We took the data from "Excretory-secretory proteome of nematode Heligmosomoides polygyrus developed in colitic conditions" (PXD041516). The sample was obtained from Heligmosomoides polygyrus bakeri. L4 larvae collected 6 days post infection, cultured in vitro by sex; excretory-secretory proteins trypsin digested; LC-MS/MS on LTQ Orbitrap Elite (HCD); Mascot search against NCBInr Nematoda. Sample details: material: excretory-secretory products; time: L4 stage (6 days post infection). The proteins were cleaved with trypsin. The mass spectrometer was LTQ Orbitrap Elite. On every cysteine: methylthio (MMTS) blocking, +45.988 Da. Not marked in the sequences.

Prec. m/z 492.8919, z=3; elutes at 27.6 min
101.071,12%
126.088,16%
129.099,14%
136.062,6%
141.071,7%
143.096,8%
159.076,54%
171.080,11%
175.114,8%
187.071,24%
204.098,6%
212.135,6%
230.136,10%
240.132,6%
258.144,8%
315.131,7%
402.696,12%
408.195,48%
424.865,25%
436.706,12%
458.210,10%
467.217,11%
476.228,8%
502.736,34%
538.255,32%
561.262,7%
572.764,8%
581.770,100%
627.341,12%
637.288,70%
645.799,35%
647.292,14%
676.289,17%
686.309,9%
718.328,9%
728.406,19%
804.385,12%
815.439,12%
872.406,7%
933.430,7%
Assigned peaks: y4+ 561.262, y5+ 676.289, y6+ 804.385, y6++ 402.696, y7+ 933.430, y7++ 467.217, y8++ 502.736, y9++ 538.255, y10++ 581.770, y11++ 645.799, b2+ 187.071, b3+ 315.131, y7-H2O++ 458.210, y10-H2O++ 572.764, y11-NH3++ 637.288, a2+ 159.076, int. EK-H2O 240.132, int. EK 258.144, imm. Q 101.071
Possible peptides:
1) DAQSAAEKDEQER (prob. 99%)
PTMs: none
Formula: C57H93N19O27
Explained intensity: 64%
Species: Heligmosomoides polygyrus
Observed mass: 1475.654 Da
Stretches of unproven order: D1-A2, E10-R13